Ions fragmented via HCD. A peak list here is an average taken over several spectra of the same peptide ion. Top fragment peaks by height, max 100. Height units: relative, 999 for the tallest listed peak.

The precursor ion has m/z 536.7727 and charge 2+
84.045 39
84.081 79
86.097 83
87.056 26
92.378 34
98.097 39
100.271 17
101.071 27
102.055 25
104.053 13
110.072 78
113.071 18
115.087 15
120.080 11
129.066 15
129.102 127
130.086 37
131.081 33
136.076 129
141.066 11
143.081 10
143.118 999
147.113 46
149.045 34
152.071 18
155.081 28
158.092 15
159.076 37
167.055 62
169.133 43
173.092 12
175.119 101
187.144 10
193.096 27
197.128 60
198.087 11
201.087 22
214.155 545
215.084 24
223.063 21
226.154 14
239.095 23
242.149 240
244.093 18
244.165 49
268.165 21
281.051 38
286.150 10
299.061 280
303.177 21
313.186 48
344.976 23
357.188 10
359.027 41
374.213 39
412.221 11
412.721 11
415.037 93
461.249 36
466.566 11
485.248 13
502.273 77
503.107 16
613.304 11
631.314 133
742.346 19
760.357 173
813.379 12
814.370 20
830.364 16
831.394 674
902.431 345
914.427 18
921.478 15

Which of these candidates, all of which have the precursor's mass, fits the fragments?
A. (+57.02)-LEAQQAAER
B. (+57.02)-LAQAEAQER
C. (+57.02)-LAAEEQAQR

C = (+57.02)-LAAEEQAQR.

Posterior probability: 99%
Assignments:
- immonium E-H2O, 84.05
- immonium L/I, 86.10
- immonium Q, 101.07
- immonium E, 102.06
- int AA-CO, 115.09
- int AA, 143.08
- a1, 143.12
- y1-NH3, 158.09
- int AE-CO, 173.09
- y1, 175.12
- int AE, 201.09
- a2, 214.16
- b2, 242.15
- y2-NH3, 286.15
- y2, 303.18
- b3, 313.19
- y3-NH3, 357.19
- y3, 374.21
- y4-NH3, 485.25
- y4, 502.27
- y5-H2O, 613.30
- y5, 631.31
- y6-H2O, 742.35
- y6, 760.36
- y7-H2O, 813.38
- y7-NH3, 814.37
- y7, 831.39
- y8, 902.43